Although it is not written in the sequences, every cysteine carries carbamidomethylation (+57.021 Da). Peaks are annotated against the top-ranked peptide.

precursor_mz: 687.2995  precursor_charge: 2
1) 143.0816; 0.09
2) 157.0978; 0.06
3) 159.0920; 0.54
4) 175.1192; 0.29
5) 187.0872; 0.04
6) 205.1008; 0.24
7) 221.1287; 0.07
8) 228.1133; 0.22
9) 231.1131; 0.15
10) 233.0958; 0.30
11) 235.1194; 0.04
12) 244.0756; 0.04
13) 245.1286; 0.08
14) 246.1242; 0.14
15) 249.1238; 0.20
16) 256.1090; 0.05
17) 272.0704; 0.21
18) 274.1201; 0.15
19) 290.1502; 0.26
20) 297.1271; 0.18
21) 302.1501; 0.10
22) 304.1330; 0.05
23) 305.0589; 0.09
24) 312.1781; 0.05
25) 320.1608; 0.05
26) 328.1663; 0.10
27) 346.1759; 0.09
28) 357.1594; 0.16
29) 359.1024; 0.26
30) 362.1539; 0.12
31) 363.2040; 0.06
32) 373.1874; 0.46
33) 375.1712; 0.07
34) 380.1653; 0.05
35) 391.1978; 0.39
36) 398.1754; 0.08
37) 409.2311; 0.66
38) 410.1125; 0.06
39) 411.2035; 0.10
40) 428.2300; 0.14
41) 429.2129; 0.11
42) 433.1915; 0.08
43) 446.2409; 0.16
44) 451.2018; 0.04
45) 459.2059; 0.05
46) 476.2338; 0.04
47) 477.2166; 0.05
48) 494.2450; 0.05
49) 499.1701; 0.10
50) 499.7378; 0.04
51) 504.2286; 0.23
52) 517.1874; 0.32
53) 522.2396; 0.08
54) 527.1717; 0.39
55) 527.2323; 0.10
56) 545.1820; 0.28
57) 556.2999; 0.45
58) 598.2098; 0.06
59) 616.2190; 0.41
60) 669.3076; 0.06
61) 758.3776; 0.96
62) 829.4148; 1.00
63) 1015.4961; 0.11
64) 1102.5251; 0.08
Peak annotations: 143.0816 [internal-AA], 159.0920 [W immonium], 175.1192 [y1], 235.1194 [internal-PH], 244.0756 [a2], 245.1286 [internal-FP], 246.1242 [internal-SW-CO], 256.1090 [internal-SW-H2O], 272.0704 [b2], 274.1201 [internal-SW], 312.1781 [y2], 359.1024 [b3], 409.2311 [y3], 499.7378 [y8-NH3^2], 517.1874 [a4], 527.1717 [b4-H2O], 545.1820 [b4], 556.2999 [y4], 598.2098 [b5-H2O], 616.2190 [b5], 758.3776 [y6], 829.4148 [y7], 1015.4961 [y8], 1102.5251 [y9]
Ranked matches:
  CQ[Ammonia-loss]SWAAMFPHR 90%
Modifications: ammonia loss on Q2 | Calculated monoisotopic mass: 1372.5805 Da | Mass error: +2.9 ppm | Share of listed intensity explained: 57% | Bonds covered: 8 of 10 | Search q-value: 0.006 | Organism: Mus musculus | Observed mass: 1372.584 Da | Order not fixed by the main ion series: C1-Q2, A6-M7

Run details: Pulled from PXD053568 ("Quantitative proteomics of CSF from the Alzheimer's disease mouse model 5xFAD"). The origin of the sample is Mus musculus. The study tests how amyloid pathology in the 5xFAD Alzheimer's disease mouse model changes the cerebrospinal fluid proteome, using an improved CSF collection method. CSF from 7-month-old 5xFAD mice and wild-type littermates (n = 5 each) was analysed by label-free LC-MS/MS with both data-dependent and data-independent acquisition. The proteins were cleaved with trypsin. The instrument was Q Exactive HF, and the fragmentation method was HCD.